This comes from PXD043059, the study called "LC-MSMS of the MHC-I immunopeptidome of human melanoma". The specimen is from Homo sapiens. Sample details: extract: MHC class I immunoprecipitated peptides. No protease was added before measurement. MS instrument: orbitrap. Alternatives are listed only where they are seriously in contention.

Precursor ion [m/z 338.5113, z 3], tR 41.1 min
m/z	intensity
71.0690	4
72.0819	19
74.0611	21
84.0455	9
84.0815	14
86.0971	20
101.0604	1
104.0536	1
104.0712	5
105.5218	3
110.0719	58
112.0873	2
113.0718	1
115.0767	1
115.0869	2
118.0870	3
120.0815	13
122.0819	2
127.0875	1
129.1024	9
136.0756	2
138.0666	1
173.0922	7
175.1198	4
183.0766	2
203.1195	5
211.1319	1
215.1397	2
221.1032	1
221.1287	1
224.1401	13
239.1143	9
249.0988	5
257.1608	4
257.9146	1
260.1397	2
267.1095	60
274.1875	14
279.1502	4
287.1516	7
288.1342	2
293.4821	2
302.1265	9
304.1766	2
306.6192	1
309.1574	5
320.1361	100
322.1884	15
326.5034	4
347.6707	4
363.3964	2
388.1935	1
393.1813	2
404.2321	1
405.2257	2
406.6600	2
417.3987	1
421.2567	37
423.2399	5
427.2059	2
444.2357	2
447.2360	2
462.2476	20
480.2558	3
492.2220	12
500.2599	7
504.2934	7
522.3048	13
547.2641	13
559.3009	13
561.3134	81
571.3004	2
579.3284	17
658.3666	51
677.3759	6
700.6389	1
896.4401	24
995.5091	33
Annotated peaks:
118.0870	y1
274.1875	y2
421.2567	y3
211.1319	y3^2
522.3048	y4
579.3284	y5
267.1095	b2
492.2220	b5
896.4401	b8
257.1608	y2-NH3
404.2321	y3-NH3
504.2934	y4-H2O
561.3134	y5-H2O
658.3666	y6-H2O
249.0988	b2-H2O
320.1361	b3-H2O
288.1342	b6-H2O^2
239.1143	a2
304.1766	FR internal
405.2257	TFR internal
462.2476	GTFR internal
559.3009	PGTFR internal
72.0819	Imm-V
74.0611	Imm-T
84.0455	Imm-E-H2O
110.0719	Imm-H
112.0873	Imm-R-NH3
120.0815	Imm-F
Putative peptide: HEAPGTFRV
Conf.: high
Mods: none; Elemental formula: C45H68N14O13; Theoretical neutral mass: 1012.5090 Da; Matched intensity: 71%; Order not shown by the fragments: H1-E2, A3-P4